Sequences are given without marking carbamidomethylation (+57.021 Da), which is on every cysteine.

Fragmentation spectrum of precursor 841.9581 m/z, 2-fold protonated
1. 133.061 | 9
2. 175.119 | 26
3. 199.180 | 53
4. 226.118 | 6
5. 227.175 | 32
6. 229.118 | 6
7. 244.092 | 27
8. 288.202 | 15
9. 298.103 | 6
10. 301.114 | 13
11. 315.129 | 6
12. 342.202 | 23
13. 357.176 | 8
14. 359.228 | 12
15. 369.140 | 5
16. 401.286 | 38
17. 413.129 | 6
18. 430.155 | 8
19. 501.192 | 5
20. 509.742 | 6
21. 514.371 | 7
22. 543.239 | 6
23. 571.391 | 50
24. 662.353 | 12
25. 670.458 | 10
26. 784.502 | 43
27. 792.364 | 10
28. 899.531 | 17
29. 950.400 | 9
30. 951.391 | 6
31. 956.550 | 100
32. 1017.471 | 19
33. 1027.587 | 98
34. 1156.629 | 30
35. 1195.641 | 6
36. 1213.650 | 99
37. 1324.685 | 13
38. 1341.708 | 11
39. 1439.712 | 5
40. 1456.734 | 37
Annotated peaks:
| m/z | ion |
|---|---|
| 175.119 | y1 +R |
| 288.202 | y2 +L |
| 401.286 | y3 +L |
| 514.371 | y4 +I |
| 571.391 | y5 +G |
| 670.458 | y6 +V |
| 784.502 | y7 +N |
| 899.531 | y8 +D |
| 956.550 | y9 +G |
| 1027.587 | y10 +A |
| 1156.629 | y11 +E |
| 1213.650 | y12 +G |
| 1341.708 | y13 +Q |
| 1456.734 | y14 +D |
| 227.175 | b2 +LL |
| 342.202 | b3 +D |
| 1195.641 | y12-18 |
| 1324.685 | y13-17 |
| 662.353 | y13-18^2 |
| 1439.712 | y14-17 |
| 199.180 | a2 |
| 229.118 | int. LD |
| 244.092 | int. DQ |
| 301.114 | int. DQG |
| 315.129 | int. QGE |
| 357.176 | int. LDQ |
| 430.155 | int. DQGE |
Best candidate: LLDQGEAGDNVGILLR
ID confidence: more likely than not
Could also be: LLDQGEAGDNVGLLLR (less likely)

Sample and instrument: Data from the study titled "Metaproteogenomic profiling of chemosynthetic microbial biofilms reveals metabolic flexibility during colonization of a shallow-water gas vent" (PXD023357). Proteins extracted in Laemmli buffer with DTT, sonication, 95 °C, then urea; SDS-PAGE in-gel tryptic digest; label-free nanoLC-MS/MS on C18 with Q Exactive HF, data-dependent top-20 HCD; X!Tandem search against metagenomes. Peptides were produced with trypsin as the protease.